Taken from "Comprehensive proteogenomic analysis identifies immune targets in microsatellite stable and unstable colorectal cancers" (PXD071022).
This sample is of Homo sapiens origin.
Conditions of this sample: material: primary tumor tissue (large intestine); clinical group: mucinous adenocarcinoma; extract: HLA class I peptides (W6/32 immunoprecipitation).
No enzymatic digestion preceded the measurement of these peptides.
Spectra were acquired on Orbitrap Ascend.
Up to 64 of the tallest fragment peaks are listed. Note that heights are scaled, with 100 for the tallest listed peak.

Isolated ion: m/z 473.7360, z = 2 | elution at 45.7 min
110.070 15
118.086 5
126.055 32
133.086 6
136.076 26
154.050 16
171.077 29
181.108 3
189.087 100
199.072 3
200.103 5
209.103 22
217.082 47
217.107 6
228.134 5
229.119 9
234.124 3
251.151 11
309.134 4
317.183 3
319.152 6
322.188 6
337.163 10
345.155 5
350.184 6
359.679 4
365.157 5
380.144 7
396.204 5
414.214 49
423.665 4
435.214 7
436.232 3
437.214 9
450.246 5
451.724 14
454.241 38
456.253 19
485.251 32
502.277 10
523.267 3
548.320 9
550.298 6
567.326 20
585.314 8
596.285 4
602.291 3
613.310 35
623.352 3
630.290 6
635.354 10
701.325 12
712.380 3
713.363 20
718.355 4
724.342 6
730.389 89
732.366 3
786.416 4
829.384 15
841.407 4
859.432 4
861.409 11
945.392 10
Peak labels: 118.086 = y1 +V, 317.183 = y3 +AQ, 454.241 = y4 +H, 567.326 = y5 +I, 730.389 = y6 +Y, 859.432 = y7 +E, 217.082 = b2 +SE, 380.144 = b3 +Y, 630.290 = b5 +IH, 701.325 = b6 +A, 829.384 = b7 +Q, 228.134 = y2-H2O, 229.119 = y2-NH3, 436.232 = y4-H2O, 437.214 = y4-NH3, 550.298 = y5-NH3, 713.363 = y6-NH3, 199.072 = b2-H2O, 189.087 = a2, 602.291 = a5, 181.108 = internal HA-CO, 200.103 = internal AQ, 209.103 = internal HA, 251.151 = internal IH, 322.188 = internal IHA, 337.163 = internal HAQ, 414.214 = internal YIH, 450.246 = internal IHAQ, 485.251 = internal YIHA, 110.070 = immonium H, 136.076 = immonium Y
Candidate peptides: {"SEYIHAQV": 0.99}
Modified residues: none | Cleavages seen: 7 of 7 | Observed mass: 945.457 Da | Residues the ladder does not order: none